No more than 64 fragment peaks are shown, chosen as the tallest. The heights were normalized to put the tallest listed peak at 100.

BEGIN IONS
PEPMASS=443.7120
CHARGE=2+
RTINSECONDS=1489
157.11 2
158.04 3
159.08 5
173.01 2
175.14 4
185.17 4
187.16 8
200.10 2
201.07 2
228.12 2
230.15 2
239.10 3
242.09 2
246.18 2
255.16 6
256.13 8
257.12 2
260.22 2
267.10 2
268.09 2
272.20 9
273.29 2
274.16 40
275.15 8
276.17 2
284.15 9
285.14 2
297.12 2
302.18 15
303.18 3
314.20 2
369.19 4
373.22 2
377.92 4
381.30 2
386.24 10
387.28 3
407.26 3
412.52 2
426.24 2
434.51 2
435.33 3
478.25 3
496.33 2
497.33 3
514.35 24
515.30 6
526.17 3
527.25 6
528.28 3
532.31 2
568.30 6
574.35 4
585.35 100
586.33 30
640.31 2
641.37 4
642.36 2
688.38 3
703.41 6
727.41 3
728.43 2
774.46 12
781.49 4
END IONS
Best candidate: DWAQNPR (very high)
Formula: C38H55N13O12
Theoretical neutral mass: 885.4093 Da
Mass error: +0.1 ppm
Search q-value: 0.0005
Measured neutral mass: 885.409 Da
Order not fixed by the main ion series: D1-W2
Assignments: 158.04 y1-17 | 159.08 imm. W | 175.14 y1 | 255.16 y2-17 | 272.20 y2 | 274.16 a2 | 284.15 b2-18 | 302.18 b2 | 369.19 y3-17 | 386.24 y3 | 387.28 y3 isotope | 497.33 y4-17 | 514.35 y4 | 515.30 y4 isotope | 568.30 y5-17 | 585.35 y5 | 586.33 y5 isotope

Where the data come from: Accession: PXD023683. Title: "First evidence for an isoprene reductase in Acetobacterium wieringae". Recorded for this sample: organism: enrichment culture (Acetobacterium wieringae and Comamonas sp.); material: cells; medium: H2/bicarbonate minimal medium; treatment: no isoprene; time: 10 days. The protease here was trypsin. The mass spectrometer used was Orbitrap Fusion Lumos, with HCD as the fragmentation method. Fragment masses are of low resolution, good to about 0.5 m/z.